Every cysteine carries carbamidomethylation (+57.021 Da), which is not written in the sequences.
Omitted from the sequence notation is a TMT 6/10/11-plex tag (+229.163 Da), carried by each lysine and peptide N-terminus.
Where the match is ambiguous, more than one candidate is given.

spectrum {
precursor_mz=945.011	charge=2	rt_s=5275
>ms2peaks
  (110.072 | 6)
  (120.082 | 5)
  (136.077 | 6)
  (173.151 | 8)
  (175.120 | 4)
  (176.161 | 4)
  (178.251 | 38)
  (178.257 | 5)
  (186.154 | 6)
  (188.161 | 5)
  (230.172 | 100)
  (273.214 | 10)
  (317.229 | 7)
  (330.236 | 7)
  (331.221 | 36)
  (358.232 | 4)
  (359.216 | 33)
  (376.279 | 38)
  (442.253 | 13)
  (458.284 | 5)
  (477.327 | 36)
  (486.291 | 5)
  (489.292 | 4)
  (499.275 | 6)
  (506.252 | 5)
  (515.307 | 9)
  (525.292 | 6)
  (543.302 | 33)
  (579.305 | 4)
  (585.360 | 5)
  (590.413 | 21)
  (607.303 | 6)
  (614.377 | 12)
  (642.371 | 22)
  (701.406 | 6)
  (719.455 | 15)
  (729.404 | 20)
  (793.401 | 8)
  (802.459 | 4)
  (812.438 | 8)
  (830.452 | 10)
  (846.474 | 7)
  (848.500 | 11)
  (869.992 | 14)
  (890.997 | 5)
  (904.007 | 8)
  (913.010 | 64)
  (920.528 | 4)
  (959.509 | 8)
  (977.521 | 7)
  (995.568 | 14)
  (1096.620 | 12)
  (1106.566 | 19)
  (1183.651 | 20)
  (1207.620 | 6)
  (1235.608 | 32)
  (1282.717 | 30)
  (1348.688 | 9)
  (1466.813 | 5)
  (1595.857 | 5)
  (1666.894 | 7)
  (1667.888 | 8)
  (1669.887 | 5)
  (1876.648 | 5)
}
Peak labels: 120.082 imm. F, 230.172 intact tag, 331.221 a1, 359.216 b1, 376.279 y1, 442.253 b2-CH4SO, 477.327 y2, 506.252 b2, 543.302 b3-CH4SO, 579.305 a3, 590.413 y3, 607.303 b3, 642.371 b4-CH4SO, 719.455 y4, 729.404 b5-CH4SO, 793.401 b5, 830.452 b6-CH4SO, 848.500 y5, 913.010 precursor-CH4SO²⁺, 977.521 b7-CH4SO, 995.568 y6, 1096.620 y7, 1106.566 b8-CH4SO, 1183.651 y8, 1235.608 b9-CH4SO, 1282.717 y9, 1348.688 b10-CH4SO, 1466.813 y11-CH4SO
Top hit: Q[Deamidated]M[Oxidation]TVSTFEEITK (confident, 99%)
Mods: deamidation on Q1 and oxidation on M2; Molecular formula: C77[13C]8H139N15[15N]2O28S; Calculated monoisotopic mass: 1887.9905 Da; Matched intensity: 71%; Source protein: Large ribosomal subunit protein uL2 (rplB, B8G1W9); Species: Desulfitobacterium hafniense

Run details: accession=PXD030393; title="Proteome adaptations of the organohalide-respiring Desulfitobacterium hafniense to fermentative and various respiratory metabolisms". Sampled organism(s): Desulfitobacterium hafniense DCB-2. Proteolytic enzyme: trypsin. The fragmentation method was HCD, and the measurements were made on Orbitrap Fusion Lumos.